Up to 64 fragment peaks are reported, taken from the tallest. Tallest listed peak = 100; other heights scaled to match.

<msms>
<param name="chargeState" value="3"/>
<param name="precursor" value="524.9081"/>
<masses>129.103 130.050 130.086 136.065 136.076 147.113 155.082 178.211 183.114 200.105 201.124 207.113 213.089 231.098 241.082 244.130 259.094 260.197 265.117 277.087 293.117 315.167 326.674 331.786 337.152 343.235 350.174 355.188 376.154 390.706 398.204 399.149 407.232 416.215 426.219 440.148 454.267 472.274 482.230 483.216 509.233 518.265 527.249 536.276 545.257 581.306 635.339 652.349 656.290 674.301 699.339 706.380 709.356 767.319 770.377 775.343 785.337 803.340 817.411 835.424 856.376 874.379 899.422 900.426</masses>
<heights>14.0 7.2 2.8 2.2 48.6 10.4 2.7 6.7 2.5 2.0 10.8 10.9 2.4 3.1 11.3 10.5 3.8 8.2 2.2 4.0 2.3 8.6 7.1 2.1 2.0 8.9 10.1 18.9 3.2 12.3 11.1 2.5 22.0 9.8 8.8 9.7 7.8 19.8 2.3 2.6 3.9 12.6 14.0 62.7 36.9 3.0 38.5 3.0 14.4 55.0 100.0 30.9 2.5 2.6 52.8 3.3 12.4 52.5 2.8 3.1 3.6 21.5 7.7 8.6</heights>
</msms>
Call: KDATEEEAYEM[Oxidation]LK
Estimated probability: 99%
Monoisotopic mass: 1571.7025 Da | Precursor mass error: -0.0 ppm | Matched intensity: 85% | Cleavages seen: 11 of 12 | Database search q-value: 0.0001 | Protein's organism: Trichoplusia ni | Precursor neutral mass: 1571.702 Da | Order not shown by the fragments: K1-D2
Annotated peaks:
129.103: y1-H2O+
130.086: y1-NH3+
136.076: imm(Y)
147.113: y1+
213.089: TE-H2O internal
231.098: TE internal
241.082: EE-H2O internal
244.130: b2+
259.094: EE internal
260.197: y2+
277.087: EM[Oxidation] internal
315.167: b3+
343.235: y3-CH4SO+
350.174: y5++
398.204: b4-H2O+
407.232: y3+
416.215: b4+
440.148: YEM[Oxidation] internal
472.274: y4-CH4SO+
518.265: y4-H2O+
527.249: b5-H2O+
536.276: y4+
545.257: b5+
635.339: y5-CH4SO+
656.290: b6-H2O+
674.301: b6+
699.339: y5+
706.380: y6-CH4SO+
770.377: y6+
775.343: a7+
785.337: b7-H2O+
803.340: b7+
835.424: y7-CH4SO+
856.376: b8-H2O+
874.379: b8+
899.422: y7+
900.426: y7+ iso1

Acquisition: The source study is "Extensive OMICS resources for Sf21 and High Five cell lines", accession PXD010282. Organisms in this study: Spodoptera frugiperda and Trichoplusia ni. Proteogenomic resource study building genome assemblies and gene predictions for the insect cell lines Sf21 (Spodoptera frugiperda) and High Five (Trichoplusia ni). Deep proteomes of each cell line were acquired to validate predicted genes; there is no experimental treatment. Recorded for this sample: strain: High Five; material: cells; extract: tryptic peptides, high pH reversed-phase prefractionated; method: MaxQuant Andromeda peak list, HCD FTMS. Proteins were proteolysed with trypsin. Fragment peaks have been charge-reduced to 1+ wherever their charge could be determined.